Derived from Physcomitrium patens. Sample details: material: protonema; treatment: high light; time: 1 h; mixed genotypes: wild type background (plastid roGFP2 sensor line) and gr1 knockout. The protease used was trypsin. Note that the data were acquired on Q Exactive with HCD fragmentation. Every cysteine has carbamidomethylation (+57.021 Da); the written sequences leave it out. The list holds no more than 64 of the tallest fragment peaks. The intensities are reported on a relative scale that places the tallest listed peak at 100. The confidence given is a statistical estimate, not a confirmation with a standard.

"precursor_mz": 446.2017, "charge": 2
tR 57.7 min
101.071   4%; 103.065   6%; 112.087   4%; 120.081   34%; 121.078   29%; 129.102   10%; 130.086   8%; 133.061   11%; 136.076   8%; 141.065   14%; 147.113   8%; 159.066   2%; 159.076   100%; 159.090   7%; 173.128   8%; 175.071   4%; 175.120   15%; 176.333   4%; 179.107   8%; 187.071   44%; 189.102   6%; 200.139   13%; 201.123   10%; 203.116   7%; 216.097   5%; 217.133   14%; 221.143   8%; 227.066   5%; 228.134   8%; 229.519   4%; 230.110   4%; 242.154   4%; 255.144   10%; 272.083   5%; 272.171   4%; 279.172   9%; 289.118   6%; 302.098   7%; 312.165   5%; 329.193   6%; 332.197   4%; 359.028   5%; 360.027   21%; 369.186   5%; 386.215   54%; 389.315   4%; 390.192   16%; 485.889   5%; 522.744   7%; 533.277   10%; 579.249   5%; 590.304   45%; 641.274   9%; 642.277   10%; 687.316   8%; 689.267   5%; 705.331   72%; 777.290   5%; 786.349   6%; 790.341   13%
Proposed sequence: DADGFGGPR
Probability correct: 0.99
Mods: none | Calculated mass: 890.3882 Da | Mass error: +0.7 ppm | Organism: Physcomitrium patens | Order not shown by the fragments: D1-A2
Annotated peaks:
101.071   4% <?>; 103.065   6% <?>; 112.087   4% <Imm-R-NH3>; 120.081   34% <Imm-F>; 121.078   29% <?>; 129.102   10% <?>; 130.086   8% <?>; 133.061   11% <?>; 136.076   8% <?>; 141.065   14% <?>; 147.113   8% <?>; 159.066   2% <?>; 159.076   100% <a2>; 159.090   7% <?>; 173.128   8% <?>; 175.071   4% <?>; 175.120   15% <y1>; 176.333   4% <?>; 179.107   8% <?>; 187.071   44% <b2>; 189.102   6% <?>; 200.139   13% <?>; 201.123   10% <?>; 203.116   7% <?>; 216.097   5% <?>; 217.133   14% <?>; 221.143   8% <?>; 227.066   5% <?>; 228.134   8% <?>; 229.519   4% <?>; 230.110   4% <?>; 242.154   4% <?>; 255.144   10% <y2-NH3>; 272.083   5% <?>; 272.171   4% <y2>; 279.172   9% <?>; 289.118   6% <?>; 302.098   7% <b3>; 312.165   5% <y3-NH3>; 329.193   6% <y3>; 332.197   4% <?>; 359.028   5% <?>; 360.027   21% <?>; 369.186   5% <y4-NH3>; 386.215   54% <y4>; 389.315   4% <?>; 390.192   16% <?>; 485.889   5% <?>; 522.744   7% <?>; 533.277   10% <y5>; 579.249   5% <?>; 590.304   45% <y6>; 641.274   9% <?>; 642.277   10% <?>; 687.316   8% <y7-H2O>; 689.267   5% <?>; 705.331   72% <y7>; 777.290   5% <?>; 786.349   6% <?>; 790.341   13% <?>